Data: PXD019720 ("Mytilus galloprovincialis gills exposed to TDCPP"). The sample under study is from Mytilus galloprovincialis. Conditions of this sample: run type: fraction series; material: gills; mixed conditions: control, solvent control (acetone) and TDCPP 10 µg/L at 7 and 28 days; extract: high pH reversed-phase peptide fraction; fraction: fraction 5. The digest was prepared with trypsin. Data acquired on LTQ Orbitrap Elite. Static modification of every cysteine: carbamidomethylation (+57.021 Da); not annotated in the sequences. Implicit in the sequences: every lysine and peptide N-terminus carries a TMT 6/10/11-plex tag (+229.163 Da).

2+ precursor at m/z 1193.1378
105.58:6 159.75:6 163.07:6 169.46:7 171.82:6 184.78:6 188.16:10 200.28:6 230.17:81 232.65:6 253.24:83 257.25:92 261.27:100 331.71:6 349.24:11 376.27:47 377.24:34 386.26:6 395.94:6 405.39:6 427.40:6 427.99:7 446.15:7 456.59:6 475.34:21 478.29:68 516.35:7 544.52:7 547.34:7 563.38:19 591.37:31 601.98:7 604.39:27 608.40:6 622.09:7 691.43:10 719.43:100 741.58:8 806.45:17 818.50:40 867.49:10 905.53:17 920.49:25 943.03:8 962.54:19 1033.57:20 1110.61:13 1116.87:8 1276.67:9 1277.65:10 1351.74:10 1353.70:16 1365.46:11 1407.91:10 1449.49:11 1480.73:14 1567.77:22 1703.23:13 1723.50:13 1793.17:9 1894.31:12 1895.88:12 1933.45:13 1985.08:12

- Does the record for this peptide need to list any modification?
  None to report.

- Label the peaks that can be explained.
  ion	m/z
y1	376.27
y2	475.34
y3	604.39
y5	806.45
y6	920.49
y7	1033.57
y9	1276.67
y11	1480.73
y12	1567.77
b1	377.24
b2	478.29
b3	591.37
b4	719.43
b5	818.50
b6	905.53
b7	962.54
a1	349.24
a3	563.38
a4	691.43
internal-NSDE	446.15
cleaved tag	230.17

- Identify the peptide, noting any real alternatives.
  FTIQVSGFNELNSDEVK (99%)

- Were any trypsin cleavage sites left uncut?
  No, none.

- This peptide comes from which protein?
  VWFA domain-containing protein (MGAL_10B052808, A0A8B6CB10), residues 207 to 223.

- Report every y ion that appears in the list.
  y1, y2, y3, y5, y6, y7, y9, y11 and y12.